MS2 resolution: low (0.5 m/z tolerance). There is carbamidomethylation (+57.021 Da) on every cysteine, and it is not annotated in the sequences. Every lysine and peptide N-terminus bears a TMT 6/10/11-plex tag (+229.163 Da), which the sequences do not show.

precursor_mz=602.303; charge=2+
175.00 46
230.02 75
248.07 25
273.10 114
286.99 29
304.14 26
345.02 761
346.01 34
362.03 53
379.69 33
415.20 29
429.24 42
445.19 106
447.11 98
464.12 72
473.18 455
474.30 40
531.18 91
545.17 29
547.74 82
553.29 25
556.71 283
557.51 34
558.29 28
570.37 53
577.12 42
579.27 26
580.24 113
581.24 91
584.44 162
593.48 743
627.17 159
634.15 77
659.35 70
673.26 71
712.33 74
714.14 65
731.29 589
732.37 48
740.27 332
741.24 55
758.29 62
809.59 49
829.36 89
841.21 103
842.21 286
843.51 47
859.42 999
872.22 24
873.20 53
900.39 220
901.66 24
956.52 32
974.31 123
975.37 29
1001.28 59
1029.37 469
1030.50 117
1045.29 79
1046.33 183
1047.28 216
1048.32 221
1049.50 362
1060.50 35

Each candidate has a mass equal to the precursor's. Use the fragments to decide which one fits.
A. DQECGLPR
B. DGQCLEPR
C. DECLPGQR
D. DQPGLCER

Answer: D

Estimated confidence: almost certain
Peak labels: 175.00 [y1], 286.99 [y2-17], 304.14 [y2], 345.02 [b1], 445.19 [a2], 447.11 [y3-17], 464.12 [y3], 473.18 [b2], 474.30 [b2 M+1], 553.29 [b3-17], 570.37 [b3], 577.12 [y4], 593.48 [p-18^2], 627.17 [b4], 634.15 [y5], 712.33 [a5], 731.29 [y6], 732.37 [y6 M+1], 740.27 [b5], 741.24 [b5 M+1], 842.21 [y7-17], 859.42 [y7], 900.39 [b6], 1029.37 [b7], 1030.50 [b7 M+1]